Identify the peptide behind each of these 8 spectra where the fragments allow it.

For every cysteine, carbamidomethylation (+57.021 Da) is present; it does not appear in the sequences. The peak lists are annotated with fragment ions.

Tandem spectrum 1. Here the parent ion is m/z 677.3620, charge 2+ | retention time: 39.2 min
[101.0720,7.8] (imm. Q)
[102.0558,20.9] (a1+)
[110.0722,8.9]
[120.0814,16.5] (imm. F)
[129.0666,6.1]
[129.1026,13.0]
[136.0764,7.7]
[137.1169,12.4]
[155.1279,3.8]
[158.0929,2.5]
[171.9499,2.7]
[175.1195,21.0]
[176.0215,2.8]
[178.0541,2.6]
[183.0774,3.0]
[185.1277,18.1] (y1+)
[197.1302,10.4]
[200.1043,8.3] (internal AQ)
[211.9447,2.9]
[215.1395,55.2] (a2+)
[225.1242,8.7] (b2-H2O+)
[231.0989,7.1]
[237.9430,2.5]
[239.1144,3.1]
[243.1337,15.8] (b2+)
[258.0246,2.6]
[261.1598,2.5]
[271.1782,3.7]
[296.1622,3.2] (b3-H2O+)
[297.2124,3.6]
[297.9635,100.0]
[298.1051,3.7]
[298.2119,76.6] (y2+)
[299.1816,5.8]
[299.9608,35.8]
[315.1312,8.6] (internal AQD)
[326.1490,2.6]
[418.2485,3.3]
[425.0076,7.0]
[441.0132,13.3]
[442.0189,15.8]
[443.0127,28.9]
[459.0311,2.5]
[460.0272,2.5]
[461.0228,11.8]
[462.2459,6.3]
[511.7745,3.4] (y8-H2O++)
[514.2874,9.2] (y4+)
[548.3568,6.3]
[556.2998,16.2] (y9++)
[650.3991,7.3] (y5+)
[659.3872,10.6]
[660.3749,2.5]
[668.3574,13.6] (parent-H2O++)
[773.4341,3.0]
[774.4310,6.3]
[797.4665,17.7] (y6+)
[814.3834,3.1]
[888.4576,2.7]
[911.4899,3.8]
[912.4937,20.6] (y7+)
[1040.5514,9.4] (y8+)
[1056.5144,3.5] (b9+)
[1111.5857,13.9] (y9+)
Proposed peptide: EIAQDFK(+8.01)TDLR(+10.01)
Certainty: secure
Neutral mass: 1352.709 Da

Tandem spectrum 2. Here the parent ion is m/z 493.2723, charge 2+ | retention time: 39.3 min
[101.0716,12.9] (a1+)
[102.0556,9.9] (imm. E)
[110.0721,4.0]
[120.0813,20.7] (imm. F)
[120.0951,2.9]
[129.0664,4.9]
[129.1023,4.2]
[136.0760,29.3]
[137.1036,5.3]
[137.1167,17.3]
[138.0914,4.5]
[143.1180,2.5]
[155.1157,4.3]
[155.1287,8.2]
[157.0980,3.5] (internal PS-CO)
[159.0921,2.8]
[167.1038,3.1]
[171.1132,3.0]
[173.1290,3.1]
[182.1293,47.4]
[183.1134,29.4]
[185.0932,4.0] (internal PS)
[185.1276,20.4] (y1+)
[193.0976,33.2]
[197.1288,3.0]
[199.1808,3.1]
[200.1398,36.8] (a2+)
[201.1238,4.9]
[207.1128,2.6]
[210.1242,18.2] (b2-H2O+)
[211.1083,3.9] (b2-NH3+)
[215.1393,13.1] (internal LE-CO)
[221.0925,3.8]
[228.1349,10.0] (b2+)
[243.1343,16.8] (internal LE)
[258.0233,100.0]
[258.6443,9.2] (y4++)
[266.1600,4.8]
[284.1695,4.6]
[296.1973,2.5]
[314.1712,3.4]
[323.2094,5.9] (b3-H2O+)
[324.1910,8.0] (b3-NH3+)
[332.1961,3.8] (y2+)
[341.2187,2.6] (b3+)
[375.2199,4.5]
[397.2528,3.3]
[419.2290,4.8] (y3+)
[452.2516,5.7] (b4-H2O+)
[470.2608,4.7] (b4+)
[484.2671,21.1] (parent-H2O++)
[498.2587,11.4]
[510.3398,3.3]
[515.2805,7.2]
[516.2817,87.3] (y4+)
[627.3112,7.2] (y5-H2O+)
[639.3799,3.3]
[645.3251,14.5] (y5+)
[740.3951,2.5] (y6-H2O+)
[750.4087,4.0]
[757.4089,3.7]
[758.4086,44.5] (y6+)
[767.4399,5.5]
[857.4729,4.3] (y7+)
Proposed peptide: QVLEPSFR(+10.01)
Certainty: secure
Neutral mass: 984.530 Da

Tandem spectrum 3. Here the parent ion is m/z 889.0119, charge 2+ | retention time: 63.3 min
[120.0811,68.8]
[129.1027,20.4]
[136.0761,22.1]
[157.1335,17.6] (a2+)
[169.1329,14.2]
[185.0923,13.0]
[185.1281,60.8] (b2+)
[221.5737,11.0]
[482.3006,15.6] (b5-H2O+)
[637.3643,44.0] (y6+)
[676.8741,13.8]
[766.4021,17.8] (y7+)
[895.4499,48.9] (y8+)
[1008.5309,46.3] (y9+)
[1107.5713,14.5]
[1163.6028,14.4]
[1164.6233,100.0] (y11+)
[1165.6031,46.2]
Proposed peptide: AILTTIGVLEEPLGNAR(+10.01)
Certainty: probable
Neutral mass: 1776.009 Da

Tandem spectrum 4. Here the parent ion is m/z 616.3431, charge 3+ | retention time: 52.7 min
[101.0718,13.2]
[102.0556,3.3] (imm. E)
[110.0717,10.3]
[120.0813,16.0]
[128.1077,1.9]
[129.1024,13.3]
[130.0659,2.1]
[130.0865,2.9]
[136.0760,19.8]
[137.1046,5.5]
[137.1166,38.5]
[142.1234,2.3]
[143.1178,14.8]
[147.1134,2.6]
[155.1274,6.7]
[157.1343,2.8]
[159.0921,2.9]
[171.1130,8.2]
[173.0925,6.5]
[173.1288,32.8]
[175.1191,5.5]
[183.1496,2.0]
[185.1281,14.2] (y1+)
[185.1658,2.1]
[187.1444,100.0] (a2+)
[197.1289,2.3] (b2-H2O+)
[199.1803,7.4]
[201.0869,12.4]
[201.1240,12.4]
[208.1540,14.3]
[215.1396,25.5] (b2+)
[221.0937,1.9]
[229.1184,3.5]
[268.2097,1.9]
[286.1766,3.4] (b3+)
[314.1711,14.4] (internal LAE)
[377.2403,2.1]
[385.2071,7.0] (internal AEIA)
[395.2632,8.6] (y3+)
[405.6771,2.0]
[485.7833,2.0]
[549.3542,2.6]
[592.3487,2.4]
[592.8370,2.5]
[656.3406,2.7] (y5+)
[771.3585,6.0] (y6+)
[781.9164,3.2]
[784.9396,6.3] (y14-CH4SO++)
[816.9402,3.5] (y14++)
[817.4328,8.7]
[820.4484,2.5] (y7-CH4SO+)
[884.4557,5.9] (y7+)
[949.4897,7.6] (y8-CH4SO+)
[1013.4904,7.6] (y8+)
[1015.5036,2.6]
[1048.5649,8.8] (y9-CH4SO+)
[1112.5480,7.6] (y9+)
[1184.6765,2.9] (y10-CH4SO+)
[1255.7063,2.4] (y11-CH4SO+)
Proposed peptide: TLAEIAK(+8.01)VELDNM(+15.99)PLR(+10.01)
Certainty: secure
Neutral mass: 1846.007 Da

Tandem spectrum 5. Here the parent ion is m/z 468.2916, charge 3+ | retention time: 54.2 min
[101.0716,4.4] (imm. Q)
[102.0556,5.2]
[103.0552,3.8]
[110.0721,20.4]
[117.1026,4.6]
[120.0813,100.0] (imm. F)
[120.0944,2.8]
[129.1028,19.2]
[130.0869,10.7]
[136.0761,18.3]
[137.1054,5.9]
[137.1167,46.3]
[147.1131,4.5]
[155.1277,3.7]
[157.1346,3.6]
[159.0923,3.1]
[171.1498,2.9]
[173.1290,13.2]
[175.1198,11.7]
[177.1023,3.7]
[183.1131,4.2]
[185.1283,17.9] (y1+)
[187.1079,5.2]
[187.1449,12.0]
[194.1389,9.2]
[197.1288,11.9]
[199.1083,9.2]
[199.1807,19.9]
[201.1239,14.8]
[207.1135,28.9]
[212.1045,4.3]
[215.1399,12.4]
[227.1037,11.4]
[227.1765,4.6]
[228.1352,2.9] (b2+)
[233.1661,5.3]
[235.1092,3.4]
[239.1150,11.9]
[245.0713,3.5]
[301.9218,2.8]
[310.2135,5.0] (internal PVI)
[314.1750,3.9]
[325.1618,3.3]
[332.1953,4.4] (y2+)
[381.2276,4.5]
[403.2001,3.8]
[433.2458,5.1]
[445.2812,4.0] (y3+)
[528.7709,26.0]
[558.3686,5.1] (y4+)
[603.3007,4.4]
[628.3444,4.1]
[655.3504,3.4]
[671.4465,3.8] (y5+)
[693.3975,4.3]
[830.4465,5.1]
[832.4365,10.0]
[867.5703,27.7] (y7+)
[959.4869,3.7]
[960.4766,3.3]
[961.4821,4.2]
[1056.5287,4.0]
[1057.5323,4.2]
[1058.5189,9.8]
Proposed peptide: VQDGK(+8.01)PVILLFR(+10.01)
Certainty: favoured
Neutral mass: 1401.853 Da

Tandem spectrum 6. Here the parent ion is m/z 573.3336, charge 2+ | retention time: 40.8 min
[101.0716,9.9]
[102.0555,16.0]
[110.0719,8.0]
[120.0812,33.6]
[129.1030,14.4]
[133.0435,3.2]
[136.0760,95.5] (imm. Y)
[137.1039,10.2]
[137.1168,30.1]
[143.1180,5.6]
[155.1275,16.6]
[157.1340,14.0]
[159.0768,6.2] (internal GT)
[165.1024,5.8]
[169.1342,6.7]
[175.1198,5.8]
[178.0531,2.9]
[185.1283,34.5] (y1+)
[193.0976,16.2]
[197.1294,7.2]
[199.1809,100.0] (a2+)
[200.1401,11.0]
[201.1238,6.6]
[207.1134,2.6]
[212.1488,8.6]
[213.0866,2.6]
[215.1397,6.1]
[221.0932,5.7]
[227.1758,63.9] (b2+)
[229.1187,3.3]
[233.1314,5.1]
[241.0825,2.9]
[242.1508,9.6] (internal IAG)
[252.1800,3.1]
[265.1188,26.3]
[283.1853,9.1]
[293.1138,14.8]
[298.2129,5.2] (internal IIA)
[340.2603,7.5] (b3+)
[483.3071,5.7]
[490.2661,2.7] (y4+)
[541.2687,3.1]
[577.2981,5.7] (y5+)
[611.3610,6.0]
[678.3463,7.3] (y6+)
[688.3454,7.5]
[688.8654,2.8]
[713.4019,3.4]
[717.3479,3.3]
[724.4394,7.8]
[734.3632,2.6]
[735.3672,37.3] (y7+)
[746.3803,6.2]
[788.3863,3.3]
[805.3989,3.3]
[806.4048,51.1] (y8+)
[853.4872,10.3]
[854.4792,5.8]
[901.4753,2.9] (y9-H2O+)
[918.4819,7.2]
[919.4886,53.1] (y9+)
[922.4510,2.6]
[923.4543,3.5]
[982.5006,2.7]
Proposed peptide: LIIAGTSAYAR(+10.01)
Certainty: secure
Neutral mass: 1144.653 Da

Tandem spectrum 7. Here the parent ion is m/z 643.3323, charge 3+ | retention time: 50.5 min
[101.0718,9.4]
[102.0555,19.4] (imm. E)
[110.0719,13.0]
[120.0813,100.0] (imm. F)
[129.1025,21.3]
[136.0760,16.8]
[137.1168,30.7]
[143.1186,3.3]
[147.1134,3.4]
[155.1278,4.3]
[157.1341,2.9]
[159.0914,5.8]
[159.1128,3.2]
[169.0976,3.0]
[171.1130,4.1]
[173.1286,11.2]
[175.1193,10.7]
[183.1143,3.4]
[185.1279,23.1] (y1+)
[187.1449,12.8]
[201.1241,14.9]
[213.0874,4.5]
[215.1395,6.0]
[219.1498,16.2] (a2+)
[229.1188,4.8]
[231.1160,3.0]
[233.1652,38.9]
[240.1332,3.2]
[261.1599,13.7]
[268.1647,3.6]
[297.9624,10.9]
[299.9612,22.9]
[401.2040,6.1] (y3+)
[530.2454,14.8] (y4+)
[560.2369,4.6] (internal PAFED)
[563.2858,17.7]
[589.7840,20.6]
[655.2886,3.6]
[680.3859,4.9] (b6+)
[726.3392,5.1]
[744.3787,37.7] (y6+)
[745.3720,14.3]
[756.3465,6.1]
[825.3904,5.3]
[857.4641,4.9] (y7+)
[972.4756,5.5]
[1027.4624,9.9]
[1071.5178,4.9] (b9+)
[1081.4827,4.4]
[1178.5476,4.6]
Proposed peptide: FVK(+8.01)EPAFEDITLESER(+10.01)
Certainty: probable
Neutral mass: 1926.975 Da

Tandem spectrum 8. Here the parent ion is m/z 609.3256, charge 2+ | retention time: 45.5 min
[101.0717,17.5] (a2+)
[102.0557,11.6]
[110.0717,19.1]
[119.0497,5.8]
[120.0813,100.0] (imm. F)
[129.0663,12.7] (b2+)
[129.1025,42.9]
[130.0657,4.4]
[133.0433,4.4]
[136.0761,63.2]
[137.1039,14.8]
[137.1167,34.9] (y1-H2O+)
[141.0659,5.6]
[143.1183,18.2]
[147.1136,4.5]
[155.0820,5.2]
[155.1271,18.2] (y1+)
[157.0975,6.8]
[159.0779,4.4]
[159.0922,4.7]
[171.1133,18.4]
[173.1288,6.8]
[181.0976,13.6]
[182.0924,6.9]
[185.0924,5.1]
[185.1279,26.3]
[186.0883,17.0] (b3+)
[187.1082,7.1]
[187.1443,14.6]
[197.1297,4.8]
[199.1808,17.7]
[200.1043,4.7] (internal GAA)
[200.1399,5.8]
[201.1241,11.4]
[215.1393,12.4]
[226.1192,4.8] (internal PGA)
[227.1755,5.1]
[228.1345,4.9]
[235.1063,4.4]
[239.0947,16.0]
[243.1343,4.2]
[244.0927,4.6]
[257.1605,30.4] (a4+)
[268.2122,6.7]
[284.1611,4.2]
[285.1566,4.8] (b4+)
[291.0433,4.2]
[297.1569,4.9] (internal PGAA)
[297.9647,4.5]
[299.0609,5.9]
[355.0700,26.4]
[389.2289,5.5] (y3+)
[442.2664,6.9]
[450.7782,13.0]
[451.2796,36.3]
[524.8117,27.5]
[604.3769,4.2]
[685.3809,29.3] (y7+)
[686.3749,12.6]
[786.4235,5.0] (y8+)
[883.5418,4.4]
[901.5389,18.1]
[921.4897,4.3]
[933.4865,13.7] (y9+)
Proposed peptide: AGGVFTPGAAFSK(+8.01)
Certainty: probable
Neutral mass: 1216.637 Da

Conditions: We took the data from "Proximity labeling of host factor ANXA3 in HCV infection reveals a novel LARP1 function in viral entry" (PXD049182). The enzyme used for digestion was trypsin. How were the spectra acquired? On Q Exactive, using HCD.